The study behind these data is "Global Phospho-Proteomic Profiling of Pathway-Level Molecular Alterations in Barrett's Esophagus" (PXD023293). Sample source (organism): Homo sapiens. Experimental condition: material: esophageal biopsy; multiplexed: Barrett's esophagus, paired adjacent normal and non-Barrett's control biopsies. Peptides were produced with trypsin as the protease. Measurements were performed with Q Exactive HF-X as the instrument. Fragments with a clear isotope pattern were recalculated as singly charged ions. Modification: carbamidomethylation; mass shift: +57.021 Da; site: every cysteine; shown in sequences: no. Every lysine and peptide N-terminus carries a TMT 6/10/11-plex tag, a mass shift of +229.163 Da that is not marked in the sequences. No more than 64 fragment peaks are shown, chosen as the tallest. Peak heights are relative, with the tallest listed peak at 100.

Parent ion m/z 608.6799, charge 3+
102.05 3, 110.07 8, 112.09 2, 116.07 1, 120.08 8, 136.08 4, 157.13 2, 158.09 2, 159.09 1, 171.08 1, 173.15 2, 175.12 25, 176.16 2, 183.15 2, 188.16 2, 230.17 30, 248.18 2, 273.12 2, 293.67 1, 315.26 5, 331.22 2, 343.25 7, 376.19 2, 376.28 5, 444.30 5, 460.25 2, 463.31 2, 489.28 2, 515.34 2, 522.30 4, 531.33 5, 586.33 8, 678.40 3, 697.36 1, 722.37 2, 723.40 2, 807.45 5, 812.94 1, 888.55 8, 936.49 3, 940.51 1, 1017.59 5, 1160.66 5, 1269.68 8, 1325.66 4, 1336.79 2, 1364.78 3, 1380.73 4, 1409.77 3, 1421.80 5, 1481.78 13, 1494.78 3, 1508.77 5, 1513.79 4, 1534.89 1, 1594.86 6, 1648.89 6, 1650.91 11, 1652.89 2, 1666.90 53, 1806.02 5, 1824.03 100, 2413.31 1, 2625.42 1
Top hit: ITSFEEAKGLDR, probability 99%
Modifications: only the fixed ones; Calculated mass: 1823.0195 Da; Precursor mass error: -0.9 ppm; Intensity explained: 58%; Cleavages seen: 10 of 11; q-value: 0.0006; Protein: Protein phosphatase 3 catalytic subunit alpha (PPP3CA, Q08209); Taxon: Homo sapiens; Stretches of unproven order: A7-K8
Fragment ions: immonium E (102.05) | immonium R-NH3 (112.09) | immonium F (120.08) | y1-NH3 (158.09) | y1 (175.12) | tag ion (230.17) | y2-NH3 (273.12) | a1 (315.26) | b1 (343.25) | b2 (444.30) | y4 (460.25) | b3 (531.33) | b4 (678.40) | b5 (807.45) | y6 (888.55) | b6 (936.49) | y7 (1017.59) | a8 (1336.79) | b8 (1364.78) | y10 (1380.73) | b9 (1421.80) | y11 (1481.78) | b10 (1534.89) | precursor (1824.03)